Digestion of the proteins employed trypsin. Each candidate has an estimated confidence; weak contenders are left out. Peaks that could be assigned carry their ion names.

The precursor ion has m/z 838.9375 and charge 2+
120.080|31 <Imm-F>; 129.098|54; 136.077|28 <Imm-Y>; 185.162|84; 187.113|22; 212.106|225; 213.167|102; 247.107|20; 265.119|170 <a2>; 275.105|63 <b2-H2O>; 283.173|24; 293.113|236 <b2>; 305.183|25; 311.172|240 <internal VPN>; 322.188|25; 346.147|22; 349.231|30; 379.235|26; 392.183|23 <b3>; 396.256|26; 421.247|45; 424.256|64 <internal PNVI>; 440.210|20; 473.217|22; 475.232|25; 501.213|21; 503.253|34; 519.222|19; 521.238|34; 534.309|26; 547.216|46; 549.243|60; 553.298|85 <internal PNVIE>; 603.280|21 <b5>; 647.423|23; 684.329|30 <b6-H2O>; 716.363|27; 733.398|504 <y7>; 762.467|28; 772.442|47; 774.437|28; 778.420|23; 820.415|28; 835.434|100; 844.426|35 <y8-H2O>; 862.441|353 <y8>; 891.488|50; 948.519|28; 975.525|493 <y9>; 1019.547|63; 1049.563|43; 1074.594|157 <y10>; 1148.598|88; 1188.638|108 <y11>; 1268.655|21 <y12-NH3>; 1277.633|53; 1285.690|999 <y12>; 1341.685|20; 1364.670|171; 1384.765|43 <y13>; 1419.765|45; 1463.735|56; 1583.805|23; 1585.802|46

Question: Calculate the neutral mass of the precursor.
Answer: The m/z less the proton mass (1.00728), all multiplied by 2, is 1675.860 Da.

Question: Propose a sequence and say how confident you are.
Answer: EYVPNVIEPSFGIGR
Match confidence: confident
Probably co-isolated: VLVSEEQEDLIVFR (2+), giving y2 322.188, y5 647.423, y7 891.488, y8 1019.547, y9 1148.598, y10 1277.633, y11 1364.670, y12 1463.735